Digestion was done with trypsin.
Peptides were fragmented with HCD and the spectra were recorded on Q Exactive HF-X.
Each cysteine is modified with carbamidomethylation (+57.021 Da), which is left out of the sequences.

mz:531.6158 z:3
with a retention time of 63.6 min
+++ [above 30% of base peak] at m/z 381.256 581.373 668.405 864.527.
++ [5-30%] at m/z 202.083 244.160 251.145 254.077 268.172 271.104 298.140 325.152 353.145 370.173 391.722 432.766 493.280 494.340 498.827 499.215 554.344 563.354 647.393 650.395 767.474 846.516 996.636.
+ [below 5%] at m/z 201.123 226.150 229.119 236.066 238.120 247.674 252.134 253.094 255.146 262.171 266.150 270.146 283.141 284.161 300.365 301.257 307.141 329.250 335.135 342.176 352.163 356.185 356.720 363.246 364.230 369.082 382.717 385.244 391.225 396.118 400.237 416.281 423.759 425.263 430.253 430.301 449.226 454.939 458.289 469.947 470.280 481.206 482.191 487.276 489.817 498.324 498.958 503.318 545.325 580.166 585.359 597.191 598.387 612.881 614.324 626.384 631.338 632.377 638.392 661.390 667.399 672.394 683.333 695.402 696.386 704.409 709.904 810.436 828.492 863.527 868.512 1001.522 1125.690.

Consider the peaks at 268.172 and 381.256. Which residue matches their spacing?
With a residue mass of 113.084, leucine or isoleucine (L/I) matches the gap of 113.084.

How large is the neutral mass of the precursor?
1591.826 Da, where the mass equals 3 times (m/z − 1.00728).

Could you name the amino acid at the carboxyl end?
Arginine, symbol R.

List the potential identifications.
SNS(+79.97)VEK(+4.03)PVSSILSR(+6.02)
Assignment confidence: very high
Alternatives: none found

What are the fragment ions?
int(SI) = 201.123, b2 = 202.083, int(VE) = 229.119, int(EK(+4.03)-H2O) = 244.160, y4^2 = 247.674, y2-NH3 = 251.145, int(EK(+4.03)) = 262.171, int(PVS-H2O) = 266.150, y2 = 268.172, b3-H3PO4 = 271.104, int(PVS) = 284.161, int(K(+4.03)PV) = 329.250, y3-H2O = 363.246, y3-NH3 = 364.230, b3 = 369.082, b4-H3PO4 = 370.173, y3 = 381.256, int(S(+79.97)VE) = 396.118, int(K(+4.03)PVS) = 416.281, y8-H2O^2 = 423.759, y8^2 = 432.766, int(VEK(+4.03)P) = 458.289, y9-H2O^2 = 489.817, y4 = 494.340, y9^2 = 498.827, precursor-H3PO4^3 = 498.958, b5-H3PO4 = 499.215, y10-H2O^2 = 554.344, y10^2 = 563.354, b5-NH3 = 580.166, y5 = 581.373, b5 = 597.191, y11^2 = 612.881, b6-H3PO4 = 631.338, y12-H3PO4^2 = 647.393, y6-H2O = 650.395, y6 = 668.405, y12^2 = 696.386, y13-H3PO4^2 = 704.409, y7 = 767.474, y8-H2O = 846.516, y8 = 864.527, b10-H3PO4 = 1001.522, y10 = 1125.690

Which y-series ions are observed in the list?
y2, y3, y4, y5, y6, y7, y8, y9, y10, y11 and y12.